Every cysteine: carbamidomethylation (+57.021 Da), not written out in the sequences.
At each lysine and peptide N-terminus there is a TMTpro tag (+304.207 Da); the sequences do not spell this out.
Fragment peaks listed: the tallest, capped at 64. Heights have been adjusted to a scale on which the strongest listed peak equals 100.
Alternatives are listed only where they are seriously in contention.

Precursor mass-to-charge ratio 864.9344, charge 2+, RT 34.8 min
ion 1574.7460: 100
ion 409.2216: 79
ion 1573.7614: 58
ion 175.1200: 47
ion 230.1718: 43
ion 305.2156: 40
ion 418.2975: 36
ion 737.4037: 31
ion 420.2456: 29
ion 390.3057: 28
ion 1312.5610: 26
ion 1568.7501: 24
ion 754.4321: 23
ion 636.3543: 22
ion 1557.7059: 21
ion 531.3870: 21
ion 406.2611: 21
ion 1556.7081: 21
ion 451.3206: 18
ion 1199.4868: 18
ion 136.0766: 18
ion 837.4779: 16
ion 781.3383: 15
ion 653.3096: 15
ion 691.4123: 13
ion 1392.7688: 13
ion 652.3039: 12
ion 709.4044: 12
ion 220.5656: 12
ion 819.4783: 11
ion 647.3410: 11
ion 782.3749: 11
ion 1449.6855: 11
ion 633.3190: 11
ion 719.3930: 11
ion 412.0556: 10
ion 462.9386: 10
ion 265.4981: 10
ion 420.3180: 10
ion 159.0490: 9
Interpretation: ILCQEEQDAYR
Chance of being right: 0.99
Formula: C67[13C]7H118N18[15N]2O25S; Explained intensity: 34%; Backbone bonds with an ion: 8 of 10; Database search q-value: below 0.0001; Taxon: Mus musculus; Precursor neutral mass: 1727.854 Da; Order taken from the database: Q7-D8, A9-Y10
Fragment annotation:
m/z 175.12: y1
m/z 409.22: y3
m/z 652.30: y5
m/z 781.34: y6
m/z 418.30: b1
m/z 531.39: b2
m/z 691.41: b3
m/z 819.48: b4
m/z 390.31: a1
m/z 136.08: imm. Y
m/z 305.22: tag ion

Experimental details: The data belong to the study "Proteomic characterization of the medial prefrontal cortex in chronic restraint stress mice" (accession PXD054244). Taxon: Mus musculus. The sample: material: medial prefrontal cortex. Protease for the digest: trypsin. Instrument = Orbitrap Fusion Lumos.